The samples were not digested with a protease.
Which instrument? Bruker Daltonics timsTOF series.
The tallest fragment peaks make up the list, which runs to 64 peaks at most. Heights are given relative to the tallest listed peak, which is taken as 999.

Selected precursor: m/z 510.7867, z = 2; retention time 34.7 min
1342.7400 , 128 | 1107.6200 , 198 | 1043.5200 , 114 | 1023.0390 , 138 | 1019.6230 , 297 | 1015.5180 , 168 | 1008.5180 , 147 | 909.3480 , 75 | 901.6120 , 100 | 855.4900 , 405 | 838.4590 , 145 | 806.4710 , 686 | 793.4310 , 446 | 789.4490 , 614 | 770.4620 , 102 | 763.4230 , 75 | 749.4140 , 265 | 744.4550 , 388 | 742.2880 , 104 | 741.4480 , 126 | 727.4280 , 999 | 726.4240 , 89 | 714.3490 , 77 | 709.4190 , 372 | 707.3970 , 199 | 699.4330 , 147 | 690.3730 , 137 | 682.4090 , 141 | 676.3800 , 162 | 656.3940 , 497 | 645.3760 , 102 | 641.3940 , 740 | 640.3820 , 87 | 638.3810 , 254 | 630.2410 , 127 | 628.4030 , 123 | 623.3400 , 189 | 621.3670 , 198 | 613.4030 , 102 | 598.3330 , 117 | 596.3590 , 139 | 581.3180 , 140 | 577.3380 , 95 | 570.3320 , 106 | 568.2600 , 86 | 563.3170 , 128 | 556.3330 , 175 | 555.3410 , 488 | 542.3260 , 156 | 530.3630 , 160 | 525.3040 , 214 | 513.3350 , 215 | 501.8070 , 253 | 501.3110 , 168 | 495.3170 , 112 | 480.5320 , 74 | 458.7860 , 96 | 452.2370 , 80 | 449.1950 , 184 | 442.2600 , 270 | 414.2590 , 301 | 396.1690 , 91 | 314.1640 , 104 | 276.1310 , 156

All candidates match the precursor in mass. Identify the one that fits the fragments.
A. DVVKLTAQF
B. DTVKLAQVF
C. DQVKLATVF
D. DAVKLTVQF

A fits best. Ion types: b and y; matched: 8 for A, 2 for B, 1 for C and 2 for D.

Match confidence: 0.99
Annotated peaks: [(707.3970, "y6"), (806.4710, "y7"), (314.1640, "b3"), (442.2600, "b4"), (555.3410, "b5"), (656.3940, "b6"), (727.4280, "b7"), (855.4900, "b8"), (276.1310, "y2-18"), (449.1950, "y4-17"), (690.3730, "y6-17"), (789.4490, "y7-17"), (638.3810, "b6-18"), (709.4190, "b7-18"), (838.4590, "b8-17"), (628.4030, "a6"), (699.4330, "a7")]